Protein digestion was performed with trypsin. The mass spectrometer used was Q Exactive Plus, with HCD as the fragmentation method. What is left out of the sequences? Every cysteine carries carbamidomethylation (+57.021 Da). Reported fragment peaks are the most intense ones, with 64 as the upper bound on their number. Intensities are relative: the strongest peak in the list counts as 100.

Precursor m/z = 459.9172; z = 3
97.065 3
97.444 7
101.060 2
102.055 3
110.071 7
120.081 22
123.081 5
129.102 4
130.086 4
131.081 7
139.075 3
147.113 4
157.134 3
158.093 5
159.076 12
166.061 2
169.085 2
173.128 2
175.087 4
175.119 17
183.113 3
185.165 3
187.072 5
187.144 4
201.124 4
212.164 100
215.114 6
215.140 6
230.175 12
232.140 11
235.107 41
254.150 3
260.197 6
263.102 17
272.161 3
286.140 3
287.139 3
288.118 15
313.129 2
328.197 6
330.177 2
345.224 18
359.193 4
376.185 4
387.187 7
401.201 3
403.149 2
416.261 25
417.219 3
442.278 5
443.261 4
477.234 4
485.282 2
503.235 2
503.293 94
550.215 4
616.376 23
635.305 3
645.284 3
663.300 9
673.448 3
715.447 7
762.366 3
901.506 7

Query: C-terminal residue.
That is arginine (R).

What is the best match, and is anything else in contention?
DFITGEVISALGR - 99%

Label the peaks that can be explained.
102.055 immonium E, 120.081 immonium F, 131.081 internal TG-CO, 158.093 y1-NH3, 159.076 internal TG, 173.128 internal IS-CO, 175.119 y1, 183.113 internal IS-H2O, 187.072 internal GE, 187.144 internal IT-CO, 201.124 internal IS, 215.114 y2-NH3, 215.140 internal IT, 232.140 y2, 235.107 a2, 254.150 internal ITG-H2O, 263.102 b2, 272.161 internal ITG, 286.140 internal GEV, 288.118 internal TGE, 328.197 y3-NH3, 345.224 y3, 376.185 b3, 387.187 internal TGEV, 401.201 internal ITGE, 416.261 y4, 477.234 b4, 485.282 y5-H2O, 503.293 y5, 616.376 y6, 635.305 a6, 645.284 b6-H2O, 663.300 b6, 715.447 y7, 762.366 b7, 901.506 y9

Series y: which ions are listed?
y1, y2, y3, y4, y5, y6, y7 and y9.

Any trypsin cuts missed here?
There are none.